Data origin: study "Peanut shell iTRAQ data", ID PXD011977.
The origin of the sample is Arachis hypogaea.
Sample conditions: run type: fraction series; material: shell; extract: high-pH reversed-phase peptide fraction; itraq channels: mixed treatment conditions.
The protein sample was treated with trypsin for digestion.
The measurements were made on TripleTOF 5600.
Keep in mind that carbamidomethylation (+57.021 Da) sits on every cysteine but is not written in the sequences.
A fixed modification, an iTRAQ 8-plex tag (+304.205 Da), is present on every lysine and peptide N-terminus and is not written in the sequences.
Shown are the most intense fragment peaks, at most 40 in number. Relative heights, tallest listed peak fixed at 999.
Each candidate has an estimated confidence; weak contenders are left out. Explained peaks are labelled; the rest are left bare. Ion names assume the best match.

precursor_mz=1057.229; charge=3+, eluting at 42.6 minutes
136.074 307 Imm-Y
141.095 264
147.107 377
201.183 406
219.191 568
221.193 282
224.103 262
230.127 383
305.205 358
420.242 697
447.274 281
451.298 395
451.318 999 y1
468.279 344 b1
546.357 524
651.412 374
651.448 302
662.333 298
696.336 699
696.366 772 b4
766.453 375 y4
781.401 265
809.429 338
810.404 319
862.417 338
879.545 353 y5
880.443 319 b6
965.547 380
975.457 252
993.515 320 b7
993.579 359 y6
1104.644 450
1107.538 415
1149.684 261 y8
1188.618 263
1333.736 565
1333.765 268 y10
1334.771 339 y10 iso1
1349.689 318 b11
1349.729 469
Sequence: YGGNPSLGGIELMNEPSGVNLDSLK - 0.90
Theoretical neutral mass: 3168.6586 Da
Backbone bonds with an ion: 11 of 24
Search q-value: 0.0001
Neutral mass: 3168.665 Da
Order not fixed by the main ion series: G2-N4, P5-S6, G8-E11, L12-E15, P16-S17, G18-V19, D22-L24